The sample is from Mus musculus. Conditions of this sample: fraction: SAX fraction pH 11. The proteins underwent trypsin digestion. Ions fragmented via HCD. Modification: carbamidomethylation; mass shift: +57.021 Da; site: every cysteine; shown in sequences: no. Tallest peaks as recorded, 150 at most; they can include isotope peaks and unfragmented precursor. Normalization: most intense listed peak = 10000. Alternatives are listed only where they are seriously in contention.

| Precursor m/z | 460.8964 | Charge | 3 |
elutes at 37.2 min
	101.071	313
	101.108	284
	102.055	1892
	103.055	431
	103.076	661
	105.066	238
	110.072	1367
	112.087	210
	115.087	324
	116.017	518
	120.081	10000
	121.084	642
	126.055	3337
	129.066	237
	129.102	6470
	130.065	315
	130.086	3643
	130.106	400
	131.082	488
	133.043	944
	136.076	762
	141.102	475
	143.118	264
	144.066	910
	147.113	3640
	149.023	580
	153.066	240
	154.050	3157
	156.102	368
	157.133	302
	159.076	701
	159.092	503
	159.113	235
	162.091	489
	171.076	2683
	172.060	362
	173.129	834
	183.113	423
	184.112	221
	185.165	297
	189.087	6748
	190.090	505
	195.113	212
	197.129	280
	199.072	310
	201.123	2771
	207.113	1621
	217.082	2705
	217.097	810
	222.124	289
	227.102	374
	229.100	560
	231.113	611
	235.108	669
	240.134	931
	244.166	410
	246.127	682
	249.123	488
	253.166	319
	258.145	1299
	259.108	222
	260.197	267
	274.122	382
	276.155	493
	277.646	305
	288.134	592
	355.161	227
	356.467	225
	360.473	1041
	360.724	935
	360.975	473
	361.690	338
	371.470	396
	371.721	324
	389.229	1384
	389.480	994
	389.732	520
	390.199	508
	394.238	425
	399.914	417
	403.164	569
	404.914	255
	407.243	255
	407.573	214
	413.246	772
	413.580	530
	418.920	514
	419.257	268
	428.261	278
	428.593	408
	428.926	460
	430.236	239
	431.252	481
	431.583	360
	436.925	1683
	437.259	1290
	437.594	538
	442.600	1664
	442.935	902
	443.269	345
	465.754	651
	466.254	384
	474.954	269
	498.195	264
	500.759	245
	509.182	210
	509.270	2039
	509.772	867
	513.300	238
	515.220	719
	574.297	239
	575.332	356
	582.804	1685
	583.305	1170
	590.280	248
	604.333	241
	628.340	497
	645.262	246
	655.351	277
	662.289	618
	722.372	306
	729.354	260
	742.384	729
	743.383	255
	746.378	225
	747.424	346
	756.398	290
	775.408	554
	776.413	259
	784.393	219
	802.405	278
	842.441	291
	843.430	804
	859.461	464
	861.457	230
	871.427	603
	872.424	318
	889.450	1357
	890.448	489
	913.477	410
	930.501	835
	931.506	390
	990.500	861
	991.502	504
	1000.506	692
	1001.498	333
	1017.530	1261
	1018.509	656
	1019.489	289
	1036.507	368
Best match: SEFSALRAENEK
How sure: 99%
Chemical formula: C58H93N17O22; Matched intensity: 43%; Cleavages seen: 9 of 11; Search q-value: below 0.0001; Protein's organism: Mus musculus
Identified fragments: 147.113 = y1 | 276.155 = y2 | 390.199 = y3 | 590.280 = y5 | 746.378 = y6 | 859.461 = y7 | 430.236 = y7^2 | 930.501 = y8 | 465.754 = y8^2 | 1017.530 = y9 | 509.270 = y9^2 | 582.804 = y10^2 | 217.082 = b2 | 129.102 = y1-H2O | 130.086 = y1-NH3 | 258.145 = y2-H2O | 729.354 = y6-NH3 | 842.441 = y7-NH3 | 913.477 = y8-NH3 | 1000.506 = y9-NH3 | 500.759 = y9-NH3^2 | 199.072 = b2-H2O | 189.087 = a2 | 428.261 = internal-SALR | 101.108 = Imm-K | 102.055 = Imm-E | 112.087 = Imm-R-NH3 | 120.081 = Imm-F | 121.084 = Imm-F 13C | 130.106 = y1-H2O 13C | 190.090 = a2 13C | 466.254 = y8^2 13C | 509.772 = y9^2 13C | 583.305 = y10^2 13C | 931.506 = y8 13C